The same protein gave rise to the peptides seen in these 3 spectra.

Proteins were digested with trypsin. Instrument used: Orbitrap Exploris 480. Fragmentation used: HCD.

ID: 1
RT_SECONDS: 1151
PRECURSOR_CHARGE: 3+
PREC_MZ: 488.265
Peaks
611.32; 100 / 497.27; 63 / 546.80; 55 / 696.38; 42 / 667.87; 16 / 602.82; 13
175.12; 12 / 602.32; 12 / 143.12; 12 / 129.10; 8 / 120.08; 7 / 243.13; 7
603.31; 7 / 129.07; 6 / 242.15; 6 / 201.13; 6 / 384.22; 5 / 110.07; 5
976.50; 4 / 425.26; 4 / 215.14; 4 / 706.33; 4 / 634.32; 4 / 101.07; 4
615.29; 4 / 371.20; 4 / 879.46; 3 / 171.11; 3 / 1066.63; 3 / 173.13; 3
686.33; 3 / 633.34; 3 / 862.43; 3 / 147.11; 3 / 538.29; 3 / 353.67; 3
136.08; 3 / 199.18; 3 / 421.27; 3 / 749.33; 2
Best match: AGIEVPERGEHIR (99%)
Fragment annotation:
* 101.07 = a2
* 110.07 = immonium H
* 129.07 = b2
* 143.12 = int GI-CO
* 171.11 = int GI
* 175.12 = y1
* 215.14 = int IE-CO
* 242.15 = b3
* 243.13 = int IE
* 371.20 = b4
* 384.22 = y6++
* 425.26 = y3
* 497.27 = y8++
* 538.29 = y9-NH3++
* 546.80 = y9++
* 602.32 = y10-H2O++
* 602.82 = y10-H2O++ isotope
* 611.32 = y5
* 667.87 = y11++
* 696.38 = y12++
* 706.33 = int PERGEH
* 976.50 = y8-NH3

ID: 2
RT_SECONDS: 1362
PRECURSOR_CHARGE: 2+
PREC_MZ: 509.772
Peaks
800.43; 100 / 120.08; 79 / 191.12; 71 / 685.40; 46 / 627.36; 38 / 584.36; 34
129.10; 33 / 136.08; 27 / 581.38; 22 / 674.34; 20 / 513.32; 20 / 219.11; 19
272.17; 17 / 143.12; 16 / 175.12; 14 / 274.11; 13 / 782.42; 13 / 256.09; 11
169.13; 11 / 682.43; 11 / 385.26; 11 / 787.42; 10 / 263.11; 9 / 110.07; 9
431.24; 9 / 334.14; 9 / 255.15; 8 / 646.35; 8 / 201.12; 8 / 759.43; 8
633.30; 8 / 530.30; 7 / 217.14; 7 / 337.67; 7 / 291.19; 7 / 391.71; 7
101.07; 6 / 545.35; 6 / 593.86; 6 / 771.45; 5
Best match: AFDTAQLPR (99%)
Fragment annotation:
* 101.07 = immonium Q
* 120.08 = immonium F
* 175.12 = y1
* 191.12 = a2
* 219.11 = b2
* 255.15 = y2-NH3
* 263.11 = int FD
* 272.17 = y2
* 334.14 = b3
* 385.26 = y3
* 391.71 = y7-H2O++
* 513.32 = y4
* 584.36 = y5
* 685.40 = y6
* 782.42 = y7-H2O
* 800.43 = y7

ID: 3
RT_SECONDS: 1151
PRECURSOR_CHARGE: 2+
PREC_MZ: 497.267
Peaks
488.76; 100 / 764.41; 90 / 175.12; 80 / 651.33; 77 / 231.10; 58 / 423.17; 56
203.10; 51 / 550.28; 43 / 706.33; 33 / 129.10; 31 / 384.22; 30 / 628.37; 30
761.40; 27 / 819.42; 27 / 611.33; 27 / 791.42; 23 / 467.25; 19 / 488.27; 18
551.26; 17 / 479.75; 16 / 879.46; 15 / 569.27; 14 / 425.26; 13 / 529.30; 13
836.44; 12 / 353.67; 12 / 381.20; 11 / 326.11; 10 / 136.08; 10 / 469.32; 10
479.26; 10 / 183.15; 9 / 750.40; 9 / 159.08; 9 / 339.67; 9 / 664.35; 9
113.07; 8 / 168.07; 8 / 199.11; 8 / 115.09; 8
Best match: PERGEHIR (98%)
Fragment annotation:
* 175.12 = y1
* 199.11 = a2
* 353.67 = b6++
* 384.22 = y6++
* 425.26 = y3
* 488.27 = prec-H2O++
* 488.76 = prec-NH3++
* 551.26 = b5-H2O
* 569.27 = b5
* 611.33 = y5
* 706.33 = b6
* 750.40 = y6-NH3
* 791.42 = a7
* 819.42 = b7
* 879.46 = y7-NH3

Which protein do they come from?
NADH-quinone oxidoreductase subunit D (nuoD, A0A4P6HLG8, Solidesulfovibrio carbinolicus).

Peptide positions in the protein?
AFDTAQLPR (3-11), AGIEVPERGEHIR (106-118), PERGEHIR (111-118).

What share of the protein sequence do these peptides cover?
In residues: 22 of 385, or 6%.